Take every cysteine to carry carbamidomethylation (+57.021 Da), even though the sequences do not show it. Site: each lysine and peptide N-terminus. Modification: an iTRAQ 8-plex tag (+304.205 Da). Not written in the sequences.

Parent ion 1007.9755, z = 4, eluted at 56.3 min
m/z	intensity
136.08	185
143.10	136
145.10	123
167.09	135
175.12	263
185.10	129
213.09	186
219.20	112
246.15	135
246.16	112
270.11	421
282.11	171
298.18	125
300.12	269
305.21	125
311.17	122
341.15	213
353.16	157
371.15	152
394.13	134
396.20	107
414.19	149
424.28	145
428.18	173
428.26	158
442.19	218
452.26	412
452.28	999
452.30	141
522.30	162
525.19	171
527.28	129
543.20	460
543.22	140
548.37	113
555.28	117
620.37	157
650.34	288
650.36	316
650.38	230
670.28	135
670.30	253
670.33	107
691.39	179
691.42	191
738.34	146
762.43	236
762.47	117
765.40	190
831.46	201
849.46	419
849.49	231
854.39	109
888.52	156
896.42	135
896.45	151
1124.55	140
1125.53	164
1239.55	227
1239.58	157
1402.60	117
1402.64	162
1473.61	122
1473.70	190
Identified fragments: y1 175.12; y2 246.15; y4 522.30; y5 650.36; y6 765.40; y7 896.42; y9 1124.55; y10 1239.58; y11 1402.64; b1 452.28; b3 620.37; b4 691.42; b6 849.49; b6-H2O 831.46; internal PGD 270.11; internal PSI 298.18; internal PDS 300.12; internal PGDA 341.15; internal YDD 394.13; internal PGDAS 428.18; internal PDSAAL 555.28; imm. Y 136.08
First choice: FPAAASPGDASDVPDSAALDPSIVAYDDLMDQYLAR
Probability: 90%
Close rivals: -
Molecular formula: C170[13C]7H270N43[15N]O61S | Share of listed intensity explained: 41% | Backbone bonds with an ion: 13 of 35 | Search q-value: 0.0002 | Precursor neutral mass: 4027.873 Da

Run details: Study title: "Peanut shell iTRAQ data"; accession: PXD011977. Species of origin: Arachis hypogaea. For digestion, trypsin was used. Instrument = TripleTOF 5600.